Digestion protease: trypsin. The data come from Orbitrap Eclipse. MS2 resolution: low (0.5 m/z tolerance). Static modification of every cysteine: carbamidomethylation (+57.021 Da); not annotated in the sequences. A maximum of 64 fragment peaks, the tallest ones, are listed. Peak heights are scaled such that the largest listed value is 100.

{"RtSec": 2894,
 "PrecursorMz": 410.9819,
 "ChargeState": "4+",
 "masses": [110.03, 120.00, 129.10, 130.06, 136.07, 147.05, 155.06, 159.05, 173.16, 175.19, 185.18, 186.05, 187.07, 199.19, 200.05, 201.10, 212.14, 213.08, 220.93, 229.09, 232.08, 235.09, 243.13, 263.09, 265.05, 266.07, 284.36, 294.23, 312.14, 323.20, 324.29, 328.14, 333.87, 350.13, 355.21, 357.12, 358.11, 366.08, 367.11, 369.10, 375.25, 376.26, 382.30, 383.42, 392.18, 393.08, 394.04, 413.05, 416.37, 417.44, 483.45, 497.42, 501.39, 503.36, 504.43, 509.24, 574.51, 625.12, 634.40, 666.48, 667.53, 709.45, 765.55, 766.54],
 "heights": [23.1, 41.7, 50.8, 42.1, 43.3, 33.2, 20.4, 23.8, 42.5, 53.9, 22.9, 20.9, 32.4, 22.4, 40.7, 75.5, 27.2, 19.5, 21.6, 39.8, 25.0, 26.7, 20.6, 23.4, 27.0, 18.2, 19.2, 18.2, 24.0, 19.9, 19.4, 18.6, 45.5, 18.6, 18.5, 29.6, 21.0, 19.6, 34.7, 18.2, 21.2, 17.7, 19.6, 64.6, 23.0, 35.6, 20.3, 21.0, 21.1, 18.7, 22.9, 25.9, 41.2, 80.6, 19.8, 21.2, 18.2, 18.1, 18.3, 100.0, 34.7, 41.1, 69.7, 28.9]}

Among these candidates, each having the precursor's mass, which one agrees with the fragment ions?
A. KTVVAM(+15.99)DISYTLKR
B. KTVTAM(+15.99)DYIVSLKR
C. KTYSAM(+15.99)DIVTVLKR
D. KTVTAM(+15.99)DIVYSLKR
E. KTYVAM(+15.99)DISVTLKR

D, namely KTVTAM(+15.99)DIVYSLKR. In terms of matched b and y ions, the counts are 5 for A, 9 for B, 6 for C, 11 for D and 9 for E.

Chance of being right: 0.99
Marked peaks:
imm Y	136.07
y1	175.19
y5²⁺	333.87
b7²⁺	382.30
y6²⁺	383.42
y3	416.37
y8²⁺	497.42
b5	501.39
y4	503.36
y4+i	504.43
y5	666.48
y5+i	667.53
y6	765.55
y6+i	766.54